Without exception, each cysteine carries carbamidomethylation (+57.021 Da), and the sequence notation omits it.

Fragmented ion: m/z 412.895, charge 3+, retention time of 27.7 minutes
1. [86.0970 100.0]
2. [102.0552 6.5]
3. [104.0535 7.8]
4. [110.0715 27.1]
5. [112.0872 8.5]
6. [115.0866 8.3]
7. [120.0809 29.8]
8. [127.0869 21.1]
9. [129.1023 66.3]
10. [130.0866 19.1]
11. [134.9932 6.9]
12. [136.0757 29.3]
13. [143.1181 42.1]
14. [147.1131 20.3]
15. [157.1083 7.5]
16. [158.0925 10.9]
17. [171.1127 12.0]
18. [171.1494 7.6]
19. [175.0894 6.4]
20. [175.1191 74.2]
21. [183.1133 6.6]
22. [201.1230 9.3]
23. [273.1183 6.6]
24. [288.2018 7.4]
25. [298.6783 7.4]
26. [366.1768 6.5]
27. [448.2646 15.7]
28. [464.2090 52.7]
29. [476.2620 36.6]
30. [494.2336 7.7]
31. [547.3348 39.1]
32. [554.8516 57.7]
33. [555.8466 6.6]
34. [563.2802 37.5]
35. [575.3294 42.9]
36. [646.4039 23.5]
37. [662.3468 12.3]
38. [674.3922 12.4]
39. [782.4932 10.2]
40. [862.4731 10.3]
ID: RVGYVVVSSDR
Certainty: very strong
Mods: none
Molecular formula: C53H89N17O17
Calculated mass: 1235.6622 Da
Explained intensity: 48%
Cleavages seen: 5 of 10
Measured neutral mass: 1235.663 Da
Residues the ladder does not order: R1-Y4, S8-D10
Fragment matches: 175.1191 = y1; 464.2090 = y4; 563.2802 = y5; 662.3468 = y6; 476.2620 = b4; 575.3294 = b5; 674.3922 = b6; 157.1083 = y1-H2O; 158.0925 = y1-NH3; 273.1183 = y2-NH3; 120.0809 = b2-NH3(2+); 448.2646 = a4; 547.3348 = a5; 646.4039 = a6; 112.0872 = R-NH3 immonium; 136.0757 = Y immonium

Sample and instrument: The digest was prepared with trypsin. The instrument was Q Exactive, and the fragmentation method was HCD.